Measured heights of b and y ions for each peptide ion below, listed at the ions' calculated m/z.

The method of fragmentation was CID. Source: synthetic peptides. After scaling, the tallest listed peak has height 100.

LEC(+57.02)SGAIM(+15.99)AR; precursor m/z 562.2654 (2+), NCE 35
peak 175.119 I=2 (y1) | peak 243.134 I=19 (b2) | peak 246.156 I=5 (y2) | peak 289.160 I=1 (y5++) | peak 361.187 I=1 (y7++) |
peak 393.191 I=25 (y3) | peak 403.165 I=23 (b3) | peak 441.202 I=100 (y8++) | peak 490.197 I=9 (b4) | peak 505.723 I=6 (y9++) |
peak 506.276 I=27 (y4) | peak 547.218 I=9 (b5) | peak 577.313 I=11 (y5) | peak 618.255 I=12 (b6) | peak 634.334 I=32 (y6) |
peak 721.366 I=37 (y7) | peak 731.339 I=13 (b7) | peak 878.375 I=6 (b8) | peak 881.397 I=71 (y8) | peak 949.412 I=4 (b9) |
peak 1010.439 I=1 (y9)

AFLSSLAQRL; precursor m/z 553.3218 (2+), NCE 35
peak 219.113 I=24 (b2) | peak 288.203 I=13 (y2) | peak 332.197 I=13 (b3) | peak 344.211 I=1 (y6++) | peak 416.262 I=21 (y3) |
peak 419.229 I=10 (b4) | peak 444.269 I=21 (y8++) | peak 487.299 I=100 (y4) | peak 487.775 I=100 (b9++) | peak 506.261 I=8 (b5) |
peak 517.803 I=8 (y9++) | peak 600.383 I=20 (y5) | peak 619.345 I=9 (b6) | peak 687.415 I=41 (y6) | peak 690.382 I=6 (b7) |
peak 774.447 I=75 (y7) | peak 818.441 I=5 (b8) | peak 887.531 I=28 (y8) | peak 974.542 I=4 (b9)

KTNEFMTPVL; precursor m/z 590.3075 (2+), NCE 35
peak 230.150 I=1 (b2) | peak 231.170 I=2 (y2) | peak 328.223 I=53 (y3) | peak 344.193 I=1 (b3) | peak 376.176 I=1 (b6++) |
peak 426.700 I=6 (b7++) | peak 429.271 I=44 (y4) | peak 473.235 I=12 (b4) | peak 475.226 I=11 (b8++) | peak 524.760 I=36 (b9++) |
peak 560.311 I=6 (y5) | peak 620.304 I=9 (b5) | peak 707.380 I=11 (y6) | peak 751.344 I=52 (b6) | peak 836.422 I=1 (y7) |
peak 852.392 I=100 (b7) | peak 949.445 I=1 (b8) | peak 950.465 I=1 (y8) | peak 1048.513 I=28 (b9) | peak 1051.513 I=1 (y9)

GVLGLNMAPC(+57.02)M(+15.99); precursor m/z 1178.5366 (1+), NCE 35
peak 326.084 I=1 (y2) | peak 423.137 I=83 (y3) | peak 440.287 I=1 (b5) | peak 494.174 I=18 (y4) | peak 554.330 I=2 (b6) |
peak 625.214 I=14 (y5) | peak 685.370 I=2 (b7) | peak 739.257 I=100 (y6) | peak 756.407 I=45 (b8) | peak 852.341 I=4 (y7) |
peak 853.460 I=2 (b9) | peak 909.363 I=13 (y8) | peak 1013.491 I=16 (b10) | peak 1022.447 I=28 (y9) | peak 1121.515 I=1 (y10)